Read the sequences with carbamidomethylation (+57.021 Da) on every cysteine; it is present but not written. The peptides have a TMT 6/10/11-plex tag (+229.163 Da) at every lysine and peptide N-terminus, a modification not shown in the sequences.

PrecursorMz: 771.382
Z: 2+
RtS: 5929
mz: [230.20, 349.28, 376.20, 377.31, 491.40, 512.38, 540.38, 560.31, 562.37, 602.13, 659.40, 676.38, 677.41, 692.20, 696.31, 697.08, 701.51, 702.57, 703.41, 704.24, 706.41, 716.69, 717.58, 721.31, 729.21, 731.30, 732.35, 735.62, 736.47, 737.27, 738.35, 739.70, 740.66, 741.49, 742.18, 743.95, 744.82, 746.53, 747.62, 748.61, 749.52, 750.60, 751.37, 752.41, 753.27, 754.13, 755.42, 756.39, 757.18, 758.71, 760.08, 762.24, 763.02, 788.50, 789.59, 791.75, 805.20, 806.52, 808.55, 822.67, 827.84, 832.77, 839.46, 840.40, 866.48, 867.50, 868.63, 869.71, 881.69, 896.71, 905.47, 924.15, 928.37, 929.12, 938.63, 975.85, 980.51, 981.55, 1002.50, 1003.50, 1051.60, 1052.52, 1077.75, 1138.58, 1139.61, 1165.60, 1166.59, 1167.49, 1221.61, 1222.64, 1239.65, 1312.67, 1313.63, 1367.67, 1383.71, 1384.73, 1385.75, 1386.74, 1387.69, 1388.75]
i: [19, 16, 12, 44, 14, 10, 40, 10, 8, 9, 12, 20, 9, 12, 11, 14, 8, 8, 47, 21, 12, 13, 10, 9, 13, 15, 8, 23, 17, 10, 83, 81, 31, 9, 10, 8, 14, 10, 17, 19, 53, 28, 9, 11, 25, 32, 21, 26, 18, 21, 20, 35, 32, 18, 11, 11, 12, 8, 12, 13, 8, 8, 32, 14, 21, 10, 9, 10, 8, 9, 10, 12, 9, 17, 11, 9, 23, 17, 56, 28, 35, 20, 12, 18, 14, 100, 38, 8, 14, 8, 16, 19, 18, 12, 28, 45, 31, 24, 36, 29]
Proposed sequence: FYYYNASTQR (0.99)
PTMs: only the fixed ones | Elemental formula: C69[13C]4H101N16[15N]O20 | Theoretical neutral mass: 1540.7513 Da | Intensity explained: 37% | Protein: Rho GTPase-activating protein 39 (ARHGAP39, Q9C0H5) | Species: Homo sapiens | Precursor neutral mass: 1540.749 Da
Matched peaks: 1165.60 y9, 1002.50 y8, 703.41 b3, 377.31 b1, 540.38 b2, 1166.59 y9 M+1, 1051.60 b6, 762.24 parent-18^2, 839.46 y7, 1003.50 y8 M+1, 980.51 b5, 866.48 b4, 704.24 b3 M+1, 676.38 y6, 1052.52 b6 M+1, 1138.58 b7, 981.55 b5 M+1, 349.28 a1, 1239.65 b8, 491.40 y4, 840.40 y7 M+1, 1221.61 b8-18, 1139.61 b7 M+1, 659.40 y6-17, 1367.67 b9, 512.38 a2, 867.50 b4 M+1, 677.41 y6 M+1, 562.37 y5

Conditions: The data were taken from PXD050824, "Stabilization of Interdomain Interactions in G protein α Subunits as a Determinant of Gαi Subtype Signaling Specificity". Sample origin: Homo sapiens. The peptides come from proteins digested with trypsin. These are CID spectra acquired on Orbitrap Fusion. Fragment m/z values are accurate only to about 0.5.